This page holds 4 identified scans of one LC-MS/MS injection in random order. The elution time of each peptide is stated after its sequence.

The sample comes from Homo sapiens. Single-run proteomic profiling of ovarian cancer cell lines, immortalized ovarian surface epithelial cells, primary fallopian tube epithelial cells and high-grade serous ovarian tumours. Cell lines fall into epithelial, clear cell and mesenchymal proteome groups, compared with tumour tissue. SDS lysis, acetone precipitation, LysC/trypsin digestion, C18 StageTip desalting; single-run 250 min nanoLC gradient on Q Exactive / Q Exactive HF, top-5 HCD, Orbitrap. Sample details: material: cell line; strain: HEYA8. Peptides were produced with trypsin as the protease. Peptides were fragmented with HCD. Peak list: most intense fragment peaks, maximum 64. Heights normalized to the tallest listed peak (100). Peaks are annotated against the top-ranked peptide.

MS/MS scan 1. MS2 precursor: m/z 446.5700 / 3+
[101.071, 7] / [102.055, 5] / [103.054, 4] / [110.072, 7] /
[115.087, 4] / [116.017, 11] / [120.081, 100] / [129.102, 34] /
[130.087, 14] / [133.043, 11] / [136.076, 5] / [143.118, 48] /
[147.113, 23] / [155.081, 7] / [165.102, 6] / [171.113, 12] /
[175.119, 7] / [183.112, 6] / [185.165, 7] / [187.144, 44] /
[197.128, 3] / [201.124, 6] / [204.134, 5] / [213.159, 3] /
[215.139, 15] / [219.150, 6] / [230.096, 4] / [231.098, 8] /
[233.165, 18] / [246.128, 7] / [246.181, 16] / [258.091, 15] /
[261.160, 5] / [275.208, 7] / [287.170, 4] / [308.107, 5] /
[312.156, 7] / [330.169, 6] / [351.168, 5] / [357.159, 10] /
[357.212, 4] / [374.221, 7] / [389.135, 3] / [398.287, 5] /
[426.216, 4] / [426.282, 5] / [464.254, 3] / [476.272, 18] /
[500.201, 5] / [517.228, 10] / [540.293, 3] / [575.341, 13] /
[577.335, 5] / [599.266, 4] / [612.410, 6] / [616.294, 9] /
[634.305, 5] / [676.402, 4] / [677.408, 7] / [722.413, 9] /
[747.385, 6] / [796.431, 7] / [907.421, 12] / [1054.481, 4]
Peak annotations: y1 +K 147.113; y2 +V 246.181; y4 +TE 476.272; y5 +V 575.341; y6 +F 722.413; b4 517.228; b5 +V 616.294; y1-H2O 129.102; y1-NH3 130.087; y3-H2O 357.212; b4-NH3 500.201; b5-NH3 599.266; VTE-H2O internal 312.156; VTE internal 330.169; PC[Carbamidomethyl]V internal 357.159; MPC[Carbamidomethyl] internal 389.135; imm(E) 102.055; imm(F) 120.081; imm(C(cam)) 133.043
Peptide call: KMPC[Carbamidomethyl]VFVTEVK (prob. 99%)
Elution time: 111.0 minutes

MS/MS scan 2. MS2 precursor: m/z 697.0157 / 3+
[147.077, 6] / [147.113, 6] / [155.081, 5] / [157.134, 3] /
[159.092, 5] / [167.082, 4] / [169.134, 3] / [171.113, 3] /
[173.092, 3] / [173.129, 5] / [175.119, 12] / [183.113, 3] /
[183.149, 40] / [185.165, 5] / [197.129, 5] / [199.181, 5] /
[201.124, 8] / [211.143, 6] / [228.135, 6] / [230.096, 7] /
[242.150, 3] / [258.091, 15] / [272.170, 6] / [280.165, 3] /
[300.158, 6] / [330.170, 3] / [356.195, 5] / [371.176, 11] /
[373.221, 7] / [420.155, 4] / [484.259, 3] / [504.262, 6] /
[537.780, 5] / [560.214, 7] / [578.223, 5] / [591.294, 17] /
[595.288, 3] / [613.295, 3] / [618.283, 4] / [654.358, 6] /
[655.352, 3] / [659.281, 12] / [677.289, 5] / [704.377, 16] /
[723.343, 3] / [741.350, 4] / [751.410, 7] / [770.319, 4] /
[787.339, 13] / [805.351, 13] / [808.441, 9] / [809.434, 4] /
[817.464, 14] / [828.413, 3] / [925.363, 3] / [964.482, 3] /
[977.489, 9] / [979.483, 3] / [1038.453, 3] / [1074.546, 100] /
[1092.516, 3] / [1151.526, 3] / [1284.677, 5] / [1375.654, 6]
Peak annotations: y1 +R 175.119; y3 +PT 373.221; y4 +M 504.262; y5 +S 591.294; y6 +L 704.377; y7 +L 817.464; y8 +C[Carbamidomethyl] 977.489; y9 +P 1074.546; y9++ 537.780; y11 +PI 1284.677; b4 420.155; b6 +GT 578.223; b7 +V 677.289; b8 +Q 805.351; y3-NH3 356.195; y17-NH3++ 964.482; b6-H2O 560.214; b7-CH4SO 613.295; b7-H2O 659.281; b8-CH4SO 741.350; b8-H2O 787.339; TV-CO internal 173.129; TV-H2O internal 183.113; PI-CO internal 183.149; TV internal 201.124; PI internal 211.143; VQ internal 228.135; PC[Carbamidomethyl]-CO internal 230.096; PC[Carbamidomethyl] internal 258.091; IPC[Carbamidomethyl] internal 371.176; IPC[Carbamidomethyl]L internal 484.259
Peptide call: GSQM[Oxidation]GTVQPIPC[Carbamidomethyl]LLSMPTR (prob. 99%)
Elution time: 188.2 minutes

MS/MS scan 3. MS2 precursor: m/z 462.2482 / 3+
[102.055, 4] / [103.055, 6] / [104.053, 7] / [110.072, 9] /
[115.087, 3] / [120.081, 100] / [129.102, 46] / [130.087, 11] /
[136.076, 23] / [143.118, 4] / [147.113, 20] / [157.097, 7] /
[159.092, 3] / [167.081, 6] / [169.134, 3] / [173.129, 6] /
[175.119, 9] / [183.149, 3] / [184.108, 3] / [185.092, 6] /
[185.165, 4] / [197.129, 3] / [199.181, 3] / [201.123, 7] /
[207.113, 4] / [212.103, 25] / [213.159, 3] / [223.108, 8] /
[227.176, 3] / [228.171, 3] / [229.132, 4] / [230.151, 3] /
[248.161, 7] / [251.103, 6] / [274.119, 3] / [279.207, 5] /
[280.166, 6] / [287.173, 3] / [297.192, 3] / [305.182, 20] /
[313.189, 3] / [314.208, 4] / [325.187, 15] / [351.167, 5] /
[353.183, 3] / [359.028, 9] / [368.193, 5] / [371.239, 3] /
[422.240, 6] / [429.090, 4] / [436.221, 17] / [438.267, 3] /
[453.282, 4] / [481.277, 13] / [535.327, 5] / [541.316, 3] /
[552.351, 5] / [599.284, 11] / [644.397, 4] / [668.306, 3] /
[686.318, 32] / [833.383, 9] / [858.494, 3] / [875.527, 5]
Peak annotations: y1 +K 147.113; y2 +T 248.161; y3 +G 305.182; y4 +M 436.221; y5 +Y 599.284; y6 +S 686.318; y7 +F 833.383; b2 +VK 228.171; b5 +PNI 552.351; y1-H2O 129.102; y1-NH3 130.087; y2-H2O 230.151; y3-H2O 287.173; y6-H2O 668.306; b4-NH3 422.240; b5-NH3 535.327; PN-CO internal 184.108; PN internal 212.103; SY-CO internal 223.108; SY internal 251.103; PNI internal 325.187; KPNI internal 453.282; imm(M) 104.053; imm(F) 120.081; imm(Y) 136.076
Peptide call: VKPNIFSYMGTK (prob. 99%)
Elution time: 122.8 minutes

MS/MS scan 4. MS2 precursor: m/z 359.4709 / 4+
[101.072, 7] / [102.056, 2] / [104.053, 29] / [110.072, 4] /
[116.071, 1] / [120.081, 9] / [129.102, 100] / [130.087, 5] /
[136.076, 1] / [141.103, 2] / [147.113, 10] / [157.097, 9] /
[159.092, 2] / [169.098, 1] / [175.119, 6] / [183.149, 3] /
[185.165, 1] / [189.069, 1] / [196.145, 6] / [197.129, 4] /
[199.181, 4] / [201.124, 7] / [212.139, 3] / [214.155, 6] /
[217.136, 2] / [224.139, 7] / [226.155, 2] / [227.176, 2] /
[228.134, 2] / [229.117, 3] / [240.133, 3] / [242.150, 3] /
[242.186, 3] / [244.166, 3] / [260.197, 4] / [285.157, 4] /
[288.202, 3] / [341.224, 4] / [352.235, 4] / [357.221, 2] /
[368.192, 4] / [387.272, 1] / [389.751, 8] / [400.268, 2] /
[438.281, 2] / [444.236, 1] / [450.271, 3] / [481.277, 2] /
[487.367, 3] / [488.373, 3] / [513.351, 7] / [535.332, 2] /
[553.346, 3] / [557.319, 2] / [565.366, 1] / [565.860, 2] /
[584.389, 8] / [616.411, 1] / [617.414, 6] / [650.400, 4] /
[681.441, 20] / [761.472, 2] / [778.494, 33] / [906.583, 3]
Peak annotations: y1 +K 147.113; y2 +P 244.166; y3 +R 400.268; y4 +L 513.351; y5 +A 584.389; y6 +P 681.441; y6++ 341.224; y7 +P 778.494; y7++ 389.751; y8 +K 906.583; b2 +MG 189.069; y1-H2O 129.102; y1-NH3 130.087; y2-H2O 226.155; y7-NH3 761.472; y10-NH3++ 565.860; GVQ internal 285.157; PALR internal 438.281; PPALR internal 535.332; imm(Q) 101.072; imm(M) 104.053
Peptide call: MGVQLKPPALRPK (prob. 99%)
Elution time: 97.0 minutes